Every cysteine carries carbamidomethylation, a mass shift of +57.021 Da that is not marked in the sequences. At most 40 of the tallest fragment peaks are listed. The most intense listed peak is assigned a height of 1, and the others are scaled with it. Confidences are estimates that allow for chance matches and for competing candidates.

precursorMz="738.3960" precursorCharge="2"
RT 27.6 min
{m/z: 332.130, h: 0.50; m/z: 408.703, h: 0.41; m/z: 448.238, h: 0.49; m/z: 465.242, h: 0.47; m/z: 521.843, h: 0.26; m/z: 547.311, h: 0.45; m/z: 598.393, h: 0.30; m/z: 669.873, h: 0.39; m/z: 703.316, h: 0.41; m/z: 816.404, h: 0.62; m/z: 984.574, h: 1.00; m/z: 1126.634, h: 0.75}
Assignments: 448.238: y(4), 547.311: y(5) +V, 984.574: y(9), 1126.634: y(11) +AA, 669.873: y(13)++ +PD, 703.316: b(7), 816.404: b(8) +L, 408.703: b(8)++, 465.242: b(9)++ +I, 332.130: b(3)-H2O
Plausible peptides:
1) HPDAAPNLIVTEAK 99%
Molecular formula: C65H106N18O21; Calculated mass: 1474.7780 Da; Precursor error: -0.4 ppm; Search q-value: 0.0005; Observed mass: 1474.777 Da

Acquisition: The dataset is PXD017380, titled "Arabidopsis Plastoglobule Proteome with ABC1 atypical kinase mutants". The sample was taken from Arabidopsis thaliana. Sample details: strain: Col-0; time: 2.5 weeks growth; medium: soil, 16 hour photoperiod. The proteins underwent trypsin digestion. Acquisition was done on Q Exactive.